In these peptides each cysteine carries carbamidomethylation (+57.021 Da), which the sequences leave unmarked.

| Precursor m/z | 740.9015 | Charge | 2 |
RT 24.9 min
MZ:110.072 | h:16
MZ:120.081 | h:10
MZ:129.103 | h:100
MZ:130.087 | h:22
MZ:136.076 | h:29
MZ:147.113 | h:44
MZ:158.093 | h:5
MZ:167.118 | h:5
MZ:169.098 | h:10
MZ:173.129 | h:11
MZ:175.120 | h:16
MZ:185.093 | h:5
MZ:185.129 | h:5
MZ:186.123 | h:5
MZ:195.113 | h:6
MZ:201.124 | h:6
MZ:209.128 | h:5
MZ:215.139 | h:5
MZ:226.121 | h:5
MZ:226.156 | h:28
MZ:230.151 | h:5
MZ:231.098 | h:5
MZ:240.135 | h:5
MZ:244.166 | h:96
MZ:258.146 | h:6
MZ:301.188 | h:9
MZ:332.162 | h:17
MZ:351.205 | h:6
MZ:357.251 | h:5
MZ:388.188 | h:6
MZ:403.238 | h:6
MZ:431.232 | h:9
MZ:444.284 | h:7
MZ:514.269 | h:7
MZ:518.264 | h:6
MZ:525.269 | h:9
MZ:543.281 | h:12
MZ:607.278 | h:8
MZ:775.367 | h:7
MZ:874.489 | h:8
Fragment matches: y1 +K at 147.113; y2 +P at 244.166; y3 +L at 357.251; y4 +S at 444.284; b2 +KT at 230.151; b5 +ETM[Oxidation] at 607.278; b7 +PA at 775.367; b7^2+ at 388.188; y1-H2O at 129.103; y1-NH3 at 130.087; y2-H2O at 226.156; b5-CH4SO at 543.281; PA internal at 169.098; SL-CO internal at 173.129; SL internal at 201.124; TE internal at 231.098; PAY internal at 332.162; PAYV internal at 431.232; PAYVS internal at 518.264; immonium Y at 136.076
Candidate: KTETM[Oxidation]PAYVSLPK
Certainty: fairly confident
Molecular formula: C66H109N15O21S
Cleavages seen: 7 of 12
Precursor neutral mass: 1479.788 Da
Residues whose order the peaks leave open: K1-T2, E3-M5, P6-A7, Y8-V9

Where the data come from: The study's record names Rattus norvegicus and Cavia porcellus. Recorded for this sample: run type: fraction series; material: cochlea (whole tissue); health: healthy; extract: SDS-PAGE in-gel trypsin digest; fraction: gel slice 4. Proteins were proteolysed with trypsin. For these measurements the instrument was Q Exactive and fragmentation was done by HCD.